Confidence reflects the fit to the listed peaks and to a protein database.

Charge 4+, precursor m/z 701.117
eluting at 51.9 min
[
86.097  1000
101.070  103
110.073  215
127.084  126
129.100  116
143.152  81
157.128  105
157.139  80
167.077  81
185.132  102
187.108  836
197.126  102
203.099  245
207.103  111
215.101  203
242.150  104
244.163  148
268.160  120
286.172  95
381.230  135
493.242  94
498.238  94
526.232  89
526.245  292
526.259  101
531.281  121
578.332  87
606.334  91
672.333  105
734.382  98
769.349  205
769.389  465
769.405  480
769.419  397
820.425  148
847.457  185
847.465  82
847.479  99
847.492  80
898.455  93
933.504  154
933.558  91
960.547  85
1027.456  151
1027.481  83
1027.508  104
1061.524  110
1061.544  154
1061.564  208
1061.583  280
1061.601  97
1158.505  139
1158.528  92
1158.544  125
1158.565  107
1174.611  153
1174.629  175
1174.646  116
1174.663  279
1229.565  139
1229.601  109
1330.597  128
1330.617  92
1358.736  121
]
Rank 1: DVIQNHLLQLLALTAMEEPGSFHPK
Confidence in the match: very strong
Molecular formula: C126H201N33O37S
Monoisotopic mass: 2800.4582 Da
Matched intensity: 47%
Backbone bonds with an ion: 14 of 24
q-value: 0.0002
Species: Streptomyces globisporus
Measured neutral mass: 2800.439 Da
Order not shown by the fragments: D1-V2, I3-L7, L11-L13, G20-F22, P24-K25
Fragment assignments: 86.097 is immonium L/I | 187.108 is a_2 | 769.405 is y_7 | 526.245 is internal PGSFH | 1061.583 is b_9 | 1174.663 is b_10 | 110.073 is immonium H | 215.101 is b_2 | 933.504 is b_8 | 820.425 is b_7 | 244.163 is y_2 | 1229.565 is y_11 | 381.230 is y_3 | 531.281 is b_9^2+ | 672.333 is y_6 | 242.150 is internal IQ | 101.070 is immonium Q | 898.455 is y_8 | 1330.617 is y_12 | 1158.528 is y_10 | 1027.481 is y_9

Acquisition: Organism of origin: Streptomyces globisporus. The sample: material: mycelium; setting: rhizosphere isolate of wild medicinal plants; medium: ISP-4 broth; time: 3 days growth; extract: intracellular proteins, tryptic digest. The proteins were cleaved with trypsin. For these measurements the instrument was TripleTOF 5600.